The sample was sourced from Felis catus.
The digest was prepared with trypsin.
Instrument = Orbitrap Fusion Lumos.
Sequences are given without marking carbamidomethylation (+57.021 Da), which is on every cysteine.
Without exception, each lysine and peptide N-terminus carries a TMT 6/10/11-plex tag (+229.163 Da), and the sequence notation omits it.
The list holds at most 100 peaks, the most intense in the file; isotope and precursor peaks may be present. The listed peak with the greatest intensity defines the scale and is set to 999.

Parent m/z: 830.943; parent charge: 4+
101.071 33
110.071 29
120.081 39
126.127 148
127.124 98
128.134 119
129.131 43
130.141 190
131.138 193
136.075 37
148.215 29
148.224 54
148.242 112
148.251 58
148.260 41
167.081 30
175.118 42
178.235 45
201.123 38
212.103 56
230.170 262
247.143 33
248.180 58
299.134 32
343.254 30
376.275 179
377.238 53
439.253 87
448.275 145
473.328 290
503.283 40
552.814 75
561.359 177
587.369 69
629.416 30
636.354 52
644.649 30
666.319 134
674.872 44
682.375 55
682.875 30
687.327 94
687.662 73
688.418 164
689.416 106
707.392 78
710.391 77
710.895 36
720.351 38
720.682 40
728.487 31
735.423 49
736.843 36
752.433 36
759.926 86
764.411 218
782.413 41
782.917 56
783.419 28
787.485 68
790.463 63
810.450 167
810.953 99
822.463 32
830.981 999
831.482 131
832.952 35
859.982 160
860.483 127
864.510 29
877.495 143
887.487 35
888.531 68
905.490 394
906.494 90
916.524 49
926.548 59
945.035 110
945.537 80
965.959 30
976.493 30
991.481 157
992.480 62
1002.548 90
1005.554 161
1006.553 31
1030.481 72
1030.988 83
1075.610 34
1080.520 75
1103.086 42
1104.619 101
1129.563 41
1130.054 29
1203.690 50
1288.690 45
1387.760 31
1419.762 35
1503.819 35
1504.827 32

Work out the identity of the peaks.
- y1, 175.12
- y5, 666.32
- y8, 991.48
- y9 2+, 674.87
- y10 2+, 710.39
- y11 2+, 759.93
- y12 2+, 810.45
- y13 2+, 859.98
- y14 2+, 916.52
- y15 2+, 945.04
- y18 2+, 1103.09
- b1, 377.24
- b2, 448.28
- b3, 561.36
- b5, 790.46
- b6, 905.49
- b7, 1002.55
- b6-H2O, 887.49
- a6, 877.50
- int PNS, 299.13
- int TVAK, 629.42
- Q immonium, 101.07
- F immonium, 120.08
- cleaved tag, 230.17
- tag reporter, 126.13
- tag reporter, 127.12
- tag reporter, 128.13
- tag reporter, 129.13
- tag reporter, 130.14
- tag reporter, 131.14
- y10 2+ 13C, 710.90
- y12 2+ 13C, 810.95
- y13 2+ 13C, 860.48
- b6 13C, 906.49
- y15 2+ 13C, 945.54
- y8 13C, 992.48

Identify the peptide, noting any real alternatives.
FAIQTDPNSNDGLVTVAKPIDFETNR
Conf.: confident, 99%

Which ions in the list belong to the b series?
b1, b2, b3, b5, b6 and b7.